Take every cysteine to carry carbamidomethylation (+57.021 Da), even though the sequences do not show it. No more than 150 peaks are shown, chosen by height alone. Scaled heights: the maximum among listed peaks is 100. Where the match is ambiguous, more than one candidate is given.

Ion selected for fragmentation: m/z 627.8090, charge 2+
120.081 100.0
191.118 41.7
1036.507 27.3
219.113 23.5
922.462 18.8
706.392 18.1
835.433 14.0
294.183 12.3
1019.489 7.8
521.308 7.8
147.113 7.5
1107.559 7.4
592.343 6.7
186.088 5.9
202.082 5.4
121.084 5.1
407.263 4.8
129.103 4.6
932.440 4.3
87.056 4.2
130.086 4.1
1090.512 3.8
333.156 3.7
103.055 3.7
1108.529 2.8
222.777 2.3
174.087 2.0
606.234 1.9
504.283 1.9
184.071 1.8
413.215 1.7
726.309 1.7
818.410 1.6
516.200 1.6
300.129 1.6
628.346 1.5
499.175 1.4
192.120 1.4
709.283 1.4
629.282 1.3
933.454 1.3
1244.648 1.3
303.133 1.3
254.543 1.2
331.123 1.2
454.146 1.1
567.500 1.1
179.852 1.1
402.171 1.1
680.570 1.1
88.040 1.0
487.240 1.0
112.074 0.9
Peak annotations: immonium F 120.08 | a2 191.12 | y9 1036.51 | b2 219.11 | y8 922.46 | y6 706.39 | y7 835.43 | y2 294.18 | y9-NH3 1019.49 | y4 521.31 | y1 147.11 | y5 592.34 | int(AN) 186.09 | int(NS) 202.08 | immonium F M+1 121.08 | y3 407.26 | y1-H2O 129.10 | immonium N 87.06 | y1-NH3 130.09 | b3 333.16 | int(NS-CO) 174.09 | y4-NH3 504.28 | int(NS-H2O) 184.07 | int(NANL) 413.22 | y7-NH3 818.41 | int(NAN) 300.13 | a2 M+1 192.12 | int(NSE) 331.12
Shortlist: {"FANSENANLFK": "near certain"}
Modified residues: none; Molecular formula: C56H83N15O18; Theoretical neutral mass: 1253.6041 Da; Residues whose order the peaks leave open: F1-A2

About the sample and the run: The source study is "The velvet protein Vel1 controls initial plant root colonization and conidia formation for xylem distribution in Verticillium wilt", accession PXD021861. The sample analysed here came from Verticillium dahliae JR2. Conditions of this sample: strain: JR2; material: mycelium; medium: potato dextrose medium; time: 72 h growth; extract: GFP-Trap affinity pull-down. The digesting enzyme was trypsin. Measurements were performed with Q Exactive HF as the instrument. Processing: isotope clusters collapsed and converted to charge 1; other peaks left as measured.